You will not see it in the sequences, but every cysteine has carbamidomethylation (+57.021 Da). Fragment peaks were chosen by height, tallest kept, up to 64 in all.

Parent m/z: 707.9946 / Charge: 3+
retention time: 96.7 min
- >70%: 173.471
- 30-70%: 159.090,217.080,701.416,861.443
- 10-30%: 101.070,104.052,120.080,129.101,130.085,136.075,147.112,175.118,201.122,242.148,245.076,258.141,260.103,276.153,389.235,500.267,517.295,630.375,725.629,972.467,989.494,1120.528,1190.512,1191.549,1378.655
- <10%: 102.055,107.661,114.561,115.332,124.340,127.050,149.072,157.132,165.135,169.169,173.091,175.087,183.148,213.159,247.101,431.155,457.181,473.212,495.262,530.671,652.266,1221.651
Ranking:
1. DEWDNGLTAMQCALQLEK (99%)
Monoisotopic mass: 2120.9507 Da
Precursor error: +5.3 ppm
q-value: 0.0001
Precursor neutral mass: 2120.962 Da
Identified fragments:
101.070,immonium Q
102.055,immonium E
104.052,immonium M
129.101,y1-H2O
130.085,y1-NH3
147.112,y1
159.090,immonium W
173.091,int. TA
217.080,a2
242.148,int. LQ
245.076,b2
258.141,y2-H2O
260.103,int. MQ
276.153,y2
389.235,y3
431.155,b3
473.212,int. QCAL
495.262,y8 2+
500.267,y4-NH3
517.295,y4
630.375,y5
701.416,y6
861.443,y7
972.467,y8-NH3
989.494,y8
1120.528,y9

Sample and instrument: Organism of origin: Labeo rohita. The sample: material: intestine tissue; treatment: vehicle (PBS injection); time: 48 hours post infection. Digested with trypsin. Recorded with HCD fragmentation (instrument: Orbitrap Fusion).